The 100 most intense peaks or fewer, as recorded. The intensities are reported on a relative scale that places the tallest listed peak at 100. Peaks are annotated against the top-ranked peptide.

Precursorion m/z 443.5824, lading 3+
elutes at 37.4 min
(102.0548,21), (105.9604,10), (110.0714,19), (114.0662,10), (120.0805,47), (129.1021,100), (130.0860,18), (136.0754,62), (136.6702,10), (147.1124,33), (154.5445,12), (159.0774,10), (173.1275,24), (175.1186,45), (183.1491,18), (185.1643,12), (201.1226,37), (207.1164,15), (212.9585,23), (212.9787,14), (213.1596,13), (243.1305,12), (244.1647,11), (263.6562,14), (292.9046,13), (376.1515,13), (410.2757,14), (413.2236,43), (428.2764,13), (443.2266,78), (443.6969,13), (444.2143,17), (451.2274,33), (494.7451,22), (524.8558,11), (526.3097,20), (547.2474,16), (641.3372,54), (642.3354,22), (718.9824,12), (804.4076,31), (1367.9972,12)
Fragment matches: 136.0754 (imm. Y), 641.3372 (y5), 175.1186 (y1), 413.2236 (y3), 201.1226 (int. LS), 451.2274 (y7++), 804.4076 (y6), 173.1275 (int. LS-CO), 642.3354 (y5 M+1), 494.7451 (y8++), 526.3097 (y4), 110.0714 (imm. H), 207.1164 (y3++), 410.2757 (b4-H2O), 263.6562 (y4++), 376.1515 (int. PYD), 213.1596 (int. VL), 185.1643 (int. VL-CO)
Rank 1: KVLSPYDLTHR
P(correct): 99%
Other possibilities: nothing close
Modified residues: none
Share of listed intensity explained: 48%
Backbone bonds with an ion: 7 of 10
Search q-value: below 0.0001
Neutral mass: 1327.725 Da
Residues the ladder does not order: K1-L3, T9-H10

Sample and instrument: Sample from Bos taurus. The sample: strain: German Holstein; material: kidney cortex and medulla; medium: total mixed ration, 15% crude protein. Protease: trypsin. For these measurements the instrument was Q Exactive HF.